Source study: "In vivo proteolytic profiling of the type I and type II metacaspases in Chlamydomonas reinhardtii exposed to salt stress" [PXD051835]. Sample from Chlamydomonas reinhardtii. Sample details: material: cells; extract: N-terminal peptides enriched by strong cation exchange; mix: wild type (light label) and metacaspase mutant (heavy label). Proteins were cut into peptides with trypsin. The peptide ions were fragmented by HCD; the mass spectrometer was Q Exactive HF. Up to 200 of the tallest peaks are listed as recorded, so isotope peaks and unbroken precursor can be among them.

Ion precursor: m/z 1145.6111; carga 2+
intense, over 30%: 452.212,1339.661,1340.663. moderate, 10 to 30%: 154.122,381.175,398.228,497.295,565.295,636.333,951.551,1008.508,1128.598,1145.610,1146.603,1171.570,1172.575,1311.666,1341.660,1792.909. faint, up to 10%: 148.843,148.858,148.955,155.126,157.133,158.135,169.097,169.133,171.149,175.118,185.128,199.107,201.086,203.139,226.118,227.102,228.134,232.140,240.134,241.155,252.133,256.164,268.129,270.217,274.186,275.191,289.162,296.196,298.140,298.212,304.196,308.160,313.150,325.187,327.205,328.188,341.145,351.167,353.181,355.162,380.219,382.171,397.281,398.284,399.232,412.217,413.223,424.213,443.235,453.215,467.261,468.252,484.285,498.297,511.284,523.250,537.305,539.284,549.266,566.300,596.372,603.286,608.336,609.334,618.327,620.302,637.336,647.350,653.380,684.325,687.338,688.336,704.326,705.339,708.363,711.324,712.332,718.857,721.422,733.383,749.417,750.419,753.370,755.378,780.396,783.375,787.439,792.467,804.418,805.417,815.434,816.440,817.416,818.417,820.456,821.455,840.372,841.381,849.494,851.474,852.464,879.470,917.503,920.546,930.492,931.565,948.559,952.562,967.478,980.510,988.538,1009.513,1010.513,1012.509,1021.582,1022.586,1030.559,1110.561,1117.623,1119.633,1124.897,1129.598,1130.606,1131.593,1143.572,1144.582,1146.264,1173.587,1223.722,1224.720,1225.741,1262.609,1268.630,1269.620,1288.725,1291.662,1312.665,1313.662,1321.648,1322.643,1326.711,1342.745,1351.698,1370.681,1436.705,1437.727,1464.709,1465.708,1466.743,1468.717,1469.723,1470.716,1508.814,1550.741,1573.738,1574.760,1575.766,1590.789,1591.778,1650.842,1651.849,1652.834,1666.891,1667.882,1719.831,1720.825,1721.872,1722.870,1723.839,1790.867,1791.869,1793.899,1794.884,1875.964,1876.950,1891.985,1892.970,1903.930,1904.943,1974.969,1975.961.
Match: [-17.0265]-QAGLGDVRVEYPAPPGEALALAL (confidence 99%)
Calculated mass: 2289.2005 Da
Explained intensity: 50%
Backbone bonds with an ion: 15 of 22
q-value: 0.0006
Neutral mass: 2289.208 Da
Stretches of unproven order: Q1-L4, G5-V7, P15-G16, A22-L23
Interpreted peaks: 185.128 -> y2-H2O; 203.139 -> y2; 228.134 -> int GLG; 252.133 -> int PPG; 256.164 -> int ALA; 298.212 -> y3-H2O; 325.187 -> a4; 353.181 -> b4; 355.162 -> int PGEA; 381.175 -> int PPGE; 452.212 -> int PPGEA; 453.215 -> int PPGEA iso1; 484.285 -> int VRVE; 539.284 -> int PGEALA; 549.266 -> int PAPPGE; 565.295 -> int PPGEAL; 566.300 -> int PPGEAL iso1; 718.857 -> b14 2+; 780.396 -> b8; 851.474 -> a9; 879.470 -> b9; 951.551 -> y10; 952.562 -> y10 iso1; 980.510 -> a10; 1008.508 -> b10; 1009.513 -> b10 iso1; 1010.513 -> b10 iso2; 1119.633 -> y12; 1143.572 -> a11; 1144.582 -> a11 iso1; 1145.610 -> precursor 2+; 1171.570 -> b11; 1172.575 -> b11 iso1; 1173.587 -> b11 iso2; 1268.630 -> b12; 1311.666 -> a13; 1312.665 -> a13 iso1; 1313.662 -> a13 iso2; 1321.648 -> b13-H2O; 1322.643 -> b13-H2O iso1; 1339.661 -> b13; 1340.663 -> b13 iso1; 1341.660 -> b13 iso2; 1436.705 -> b14; 1590.789 -> b16; 1666.891 -> y16; 1667.882 -> y16 iso1; 1719.831 -> b17; 1720.825 -> b17 iso1; 1790.867 -> b18; 1791.869 -> b18 iso1; 1875.964 -> a19; 1903.930 -> b19; 1904.943 -> b19 iso1; 1974.969 -> b20; 1975.961 -> b20 iso1